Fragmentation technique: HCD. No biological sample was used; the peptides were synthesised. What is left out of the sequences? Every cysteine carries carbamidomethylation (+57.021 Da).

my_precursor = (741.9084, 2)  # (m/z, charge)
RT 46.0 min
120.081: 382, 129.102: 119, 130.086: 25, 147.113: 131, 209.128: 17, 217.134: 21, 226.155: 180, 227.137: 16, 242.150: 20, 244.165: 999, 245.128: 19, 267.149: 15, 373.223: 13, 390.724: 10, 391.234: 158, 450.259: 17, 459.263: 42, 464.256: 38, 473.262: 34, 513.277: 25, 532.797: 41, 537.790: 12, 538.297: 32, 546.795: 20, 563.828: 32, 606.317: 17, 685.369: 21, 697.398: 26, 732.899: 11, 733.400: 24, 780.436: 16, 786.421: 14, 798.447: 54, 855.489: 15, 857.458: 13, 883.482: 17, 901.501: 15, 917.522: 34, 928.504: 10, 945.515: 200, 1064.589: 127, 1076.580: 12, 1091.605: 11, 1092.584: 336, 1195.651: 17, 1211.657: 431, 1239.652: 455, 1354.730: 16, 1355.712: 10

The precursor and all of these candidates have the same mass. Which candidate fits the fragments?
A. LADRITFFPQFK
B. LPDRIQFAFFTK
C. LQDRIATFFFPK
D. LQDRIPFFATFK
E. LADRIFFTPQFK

Candidate C, LQDRIATFFFPK.

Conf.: 0.99
Assignments: 147.113 (y1) | 244.165 (y2) | 391.234 (y3) | 538.297 (y4) | 685.369 (y5) | 786.421 (y6) | 857.458 (y7) | 563.828 (y9++) | 242.150 (b2) | 513.277 (b4) | 697.398 (b6) | 798.447 (b7) | 945.515 (b8) | 473.262 (b8++) | 1092.584 (b9) | 546.795 (b9++) | 1239.652 (b10) | 129.102 (y1-H2O) | 130.086 (y1-NH3) | 226.155 (y2-H2O) | 227.137 (y2-NH3) | 373.223 (y3-H2O) | 780.436 (b7-H2O) | 390.724 (b7-H2O++) | 464.256 (b8-H2O++) | 537.790 (b9-H2O++) | 917.522 (a8) | 1064.589 (a9) | 1211.657 (a10) | 732.899 (parent-H2O++) | 733.400 (parent-NH3++) | 217.134 (int FP-CO) | 245.128 (int FP) | 120.081 (F immonium)